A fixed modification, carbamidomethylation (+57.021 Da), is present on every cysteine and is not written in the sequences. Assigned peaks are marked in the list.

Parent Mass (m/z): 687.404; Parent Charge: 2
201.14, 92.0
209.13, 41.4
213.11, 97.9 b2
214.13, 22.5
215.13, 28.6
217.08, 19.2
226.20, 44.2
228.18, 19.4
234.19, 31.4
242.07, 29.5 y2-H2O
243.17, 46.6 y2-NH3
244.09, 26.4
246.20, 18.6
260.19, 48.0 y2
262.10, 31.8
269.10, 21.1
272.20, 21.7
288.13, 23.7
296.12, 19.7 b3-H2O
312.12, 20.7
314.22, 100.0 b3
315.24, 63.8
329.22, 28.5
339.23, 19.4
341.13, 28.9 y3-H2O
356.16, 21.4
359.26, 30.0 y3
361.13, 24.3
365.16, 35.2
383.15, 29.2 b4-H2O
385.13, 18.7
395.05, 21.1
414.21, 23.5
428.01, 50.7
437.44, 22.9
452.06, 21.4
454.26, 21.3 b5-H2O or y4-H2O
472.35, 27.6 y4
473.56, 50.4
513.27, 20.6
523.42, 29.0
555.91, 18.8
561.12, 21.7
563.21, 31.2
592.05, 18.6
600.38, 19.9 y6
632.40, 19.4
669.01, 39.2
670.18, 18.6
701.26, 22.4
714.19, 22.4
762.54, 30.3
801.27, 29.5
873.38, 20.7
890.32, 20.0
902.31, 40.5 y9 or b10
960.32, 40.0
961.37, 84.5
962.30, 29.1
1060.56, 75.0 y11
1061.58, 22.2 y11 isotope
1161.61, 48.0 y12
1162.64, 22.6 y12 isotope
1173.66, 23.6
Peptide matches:
  VITSATSNGALVLK	99%
Theoretical neutral mass: 1372.7926 Da | Matched intensity: 33% | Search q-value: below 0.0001 | From protein: L-cystine-binding protein TcyK (tcyK, O34852) | Position in protein: 148-161 | Protein's organism: Bacillus subtilis | Precursor neutral mass: 1372.793 Da | Order taken from the database: V1-I2, S4-N8, G9-A10, L13-K14

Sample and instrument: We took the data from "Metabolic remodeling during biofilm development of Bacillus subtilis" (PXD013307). Species: Bacillus subtilis subsp. subtilis NCIB 3610 = ATCC 6051 = DSM 10. Recorded for this sample: strain: NCIB 3610; material: pellicle biofilm cells; time: 32 h. The peptides come from proteins digested with trypsin. Precursors were fragmented using HCD. Fragment m/z values are accurate only to about 0.5.